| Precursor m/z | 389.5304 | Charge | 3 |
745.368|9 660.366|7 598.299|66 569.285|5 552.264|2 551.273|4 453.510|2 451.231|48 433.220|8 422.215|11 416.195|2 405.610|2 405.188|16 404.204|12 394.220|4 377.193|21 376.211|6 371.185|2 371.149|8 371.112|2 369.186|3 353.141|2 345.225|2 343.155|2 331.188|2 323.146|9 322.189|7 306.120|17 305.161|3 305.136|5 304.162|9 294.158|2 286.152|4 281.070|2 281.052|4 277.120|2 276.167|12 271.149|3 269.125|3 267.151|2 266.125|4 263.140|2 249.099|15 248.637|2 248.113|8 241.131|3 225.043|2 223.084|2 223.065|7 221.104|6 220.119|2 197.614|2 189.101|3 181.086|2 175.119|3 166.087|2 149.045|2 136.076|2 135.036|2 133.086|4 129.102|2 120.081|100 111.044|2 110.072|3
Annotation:
imm(F)	120.081
y4	598.299
y3	451.231
b3-17	306.120
b4-17	405.188
b2-17	249.099
b4-18	404.204
b4	422.215
y5	745.368
b3	323.146
y3-18	433.220
b2-18	248.113
y2	322.189
b3-18	305.136
b5	569.285
b2	266.125
internal-ER	286.152
b5-18	551.273
a4	394.220
imm(H)	110.072
y2-17	305.161
internal-FE	277.120
y1	166.087
internal-HGV	294.158
Likeliest peptide: QHGVFFERF (0.99)
PTMs: none; Molecular formula: C56H75N15O13; Intensity explained: 71%; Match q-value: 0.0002; Source protein: Transcriptional activator MN1 (MN1, Q10571); Position in protein: 309-317; Organism: Homo sapiens; Precursor neutral mass: 1165.569 Da

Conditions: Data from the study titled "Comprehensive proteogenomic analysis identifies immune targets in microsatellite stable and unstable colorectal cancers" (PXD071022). The sample derives from Homo sapiens. Sample conditions: material: primary tumor tissue (colon); clinical group: colorectal adenocarcinoma; extract: HLA class I peptides (W6/32 immunoprecipitation). No digest: the peptides were measured without adding a protease. Tandem mass spectra were obtained on Orbitrap Ascend.